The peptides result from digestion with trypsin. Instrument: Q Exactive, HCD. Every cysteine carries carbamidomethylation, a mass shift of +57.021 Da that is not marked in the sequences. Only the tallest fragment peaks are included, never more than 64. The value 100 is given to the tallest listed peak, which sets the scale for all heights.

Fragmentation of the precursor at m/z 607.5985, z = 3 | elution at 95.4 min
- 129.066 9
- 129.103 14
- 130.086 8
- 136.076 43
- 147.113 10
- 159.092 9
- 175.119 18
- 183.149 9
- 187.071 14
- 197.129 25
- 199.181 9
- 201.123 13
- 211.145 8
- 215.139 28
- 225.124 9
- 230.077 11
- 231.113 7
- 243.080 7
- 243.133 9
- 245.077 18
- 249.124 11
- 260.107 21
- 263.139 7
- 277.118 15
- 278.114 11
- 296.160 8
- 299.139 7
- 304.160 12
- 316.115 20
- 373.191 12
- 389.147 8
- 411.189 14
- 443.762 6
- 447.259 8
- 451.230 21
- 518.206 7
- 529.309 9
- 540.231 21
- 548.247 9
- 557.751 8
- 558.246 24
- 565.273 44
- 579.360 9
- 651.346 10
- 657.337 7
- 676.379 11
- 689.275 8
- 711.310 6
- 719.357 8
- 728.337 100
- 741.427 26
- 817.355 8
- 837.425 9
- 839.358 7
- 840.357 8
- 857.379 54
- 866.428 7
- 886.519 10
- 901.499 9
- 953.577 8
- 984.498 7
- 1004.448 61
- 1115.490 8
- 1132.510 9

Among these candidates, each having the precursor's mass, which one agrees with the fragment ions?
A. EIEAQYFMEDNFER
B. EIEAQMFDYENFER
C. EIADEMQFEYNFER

Pick C, EIADEMQFEYNFER.

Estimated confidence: 99%
Marked peaks: 136.076 imm. Y, 175.119 y1+, 187.071 AD internal, 215.139 a2+, 225.124 b2-H2O+, 243.133 b2+, 245.077 DE internal, 249.124 FE-CO internal, 260.107 MQ internal, 277.118 FE internal, 278.114 YN internal, 296.160 b3-H2O+, 304.160 y2+, 316.115 ADE internal, 389.147 EMQ internal, 411.189 b4-H2O+, 451.230 y3+, 540.231 b5-H2O+, 548.247 y4-NH3+, 557.751 y8-H2O++, 558.246 b5+, 565.273 y4+, 689.275 b6+, 711.310 y5-NH3+, 728.337 y5+, 839.358 y6-H2O+, 840.357 y6-NH3+, 857.379 y6+, 1004.448 y7+, 1115.490 y8-NH3+, 1132.510 y8+